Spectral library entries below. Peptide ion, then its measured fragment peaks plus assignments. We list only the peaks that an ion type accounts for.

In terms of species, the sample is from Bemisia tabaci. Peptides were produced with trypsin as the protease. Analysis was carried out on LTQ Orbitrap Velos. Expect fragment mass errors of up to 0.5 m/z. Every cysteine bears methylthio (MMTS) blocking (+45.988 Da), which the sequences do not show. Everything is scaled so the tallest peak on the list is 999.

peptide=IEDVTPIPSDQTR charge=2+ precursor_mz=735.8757
```
mz[519.3]=43 [y4]
mz[530.4]=47 [a5]
mz[540.2]=189 [b5-H2O]
mz[558.3]=164 [b5]
mz[589.3]=59 [y5-NH3]
mz[655.4]=49 [b6]
mz[703.3]=823 [y6]
mz[704.3]=154 [y6 M+1]
mz[726.9]=100 [precursor-H2O++]
mz[750.4]=92 [b7-H2O]
mz[768.4]=329 [b7]
mz[769.4]=57 [b7 M+1]
mz[913.4]=999 [y8]
mz[914.4]=241 [y8 M+1]
mz[1014.4]=242 [y9]
mz[1015.4]=73 [y9 M+1]
```
ID confidence: 0.99

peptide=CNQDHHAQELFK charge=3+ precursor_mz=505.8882
```
mz[204.2]=217 [y3++]
mz[407.3]=236 [y3]
mz[437.0]=476 [y7++]
mz[490.7]=239 [b8++]
mz[555.4]=565 [b9++]
mz[562.8]=697 [y9++]
mz[611.9]=785 [b10++]
mz[627.0]=999 [y10++]
mz[664.4]=228 [y5]
mz[684.0]=609 [y11++]
mz[685.5]=558 [b11++]
mz[735.4]=359 [y6]
```
ID confidence: 0.99

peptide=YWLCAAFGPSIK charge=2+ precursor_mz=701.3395
```
mz[444.4]=250 [y4]
mz[463.4]=185 [b3]
mz[464.3]=46 [b3 M+1]
mz[501.3]=556 [y5]
mz[502.4]=87 [y5 M+1]
mz[584.2]=53 [a4]
mz[612.2]=75 [b4]
mz[620.1]=66 [y11++]
mz[648.4]=446 [y6]
mz[649.4]=101 [y6 M+1]
mz[655.4]=47 [a5]
mz[683.3]=178 [b5]
mz[684.3]=66 [b5 M+1]
mz[692.2]=82 [precursor-H2O++]
mz[719.4]=331 [y7]
mz[720.5]=62 [y7 M+1]
mz[726.3]=47 [a6]
mz[754.2]=215 [b6]
mz[755.4]=82 [b6 M+1]
mz[790.4]=264 [y8]
mz[791.5]=87 [y8 M+1]
mz[873.3]=62 [a7]
mz[901.3]=347 [b7]
mz[902.3]=80 [b7 M+1]
mz[939.4]=795 [y9]
mz[940.3]=318 [y9 M+1]
mz[958.3]=234 [b8]
mz[959.4]=96 [b8 M+1]
mz[1052.4]=999 [y10]
mz[1053.4]=374 [y10 M+1]
mz[1255.3]=50 [b11]
```
ID confidence: 0.99